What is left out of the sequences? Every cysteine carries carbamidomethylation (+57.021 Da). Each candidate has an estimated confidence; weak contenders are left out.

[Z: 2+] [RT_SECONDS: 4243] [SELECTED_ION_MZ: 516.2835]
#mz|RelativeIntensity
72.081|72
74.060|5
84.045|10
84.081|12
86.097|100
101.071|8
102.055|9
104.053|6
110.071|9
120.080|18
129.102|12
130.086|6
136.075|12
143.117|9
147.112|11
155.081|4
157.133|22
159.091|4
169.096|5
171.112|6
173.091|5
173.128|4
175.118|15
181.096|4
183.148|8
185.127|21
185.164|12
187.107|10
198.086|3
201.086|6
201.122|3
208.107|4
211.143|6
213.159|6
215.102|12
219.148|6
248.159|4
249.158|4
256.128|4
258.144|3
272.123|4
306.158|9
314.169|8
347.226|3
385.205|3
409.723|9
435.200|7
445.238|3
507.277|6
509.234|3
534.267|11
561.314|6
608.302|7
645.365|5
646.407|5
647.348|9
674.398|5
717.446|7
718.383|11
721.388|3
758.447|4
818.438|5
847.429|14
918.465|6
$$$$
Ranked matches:
1. LAEALVEMR, 0.99
PTMs: none | Calculated monoisotopic mass: 1030.5481 Da | Intensity explained: 59% | Cleavages seen: 8 of 8 | From protein: Lamin A (LMNA, A0A671W445) | Species: Sparus aurata | Measured neutral mass: 1030.552 Da | Order not fixed by the main ion series: none
Assigned peaks: Imm-L/I (86.097), Imm-V (72.081), a2 (157.133), b2 (185.127), y1 (175.118), y7 (847.429), int LV-CO (185.164), y4 (534.267), y6 (718.383), Imm-E-H2O (84.045), y5 (647.348), Imm-E (102.055), y2 (306.158), b3 (314.169), y3 (435.200), int AE (201.086), parent-H2O(2+) (507.277), y8 (918.465), Imm-M (104.053), int LV (213.159), int AE-CO (173.091), int AEA (272.123), b4 (385.205)

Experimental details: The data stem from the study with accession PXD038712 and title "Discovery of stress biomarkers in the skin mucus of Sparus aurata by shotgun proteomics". The sample is from Sparus aurata. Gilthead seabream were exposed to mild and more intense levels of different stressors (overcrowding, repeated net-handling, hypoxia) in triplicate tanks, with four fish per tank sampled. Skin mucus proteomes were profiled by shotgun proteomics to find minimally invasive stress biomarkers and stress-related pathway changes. Experimental condition: material: skin mucus; treatment: hypoxia. The proteins underwent trypsin digestion. The instrument in this experiment was Q Exactive.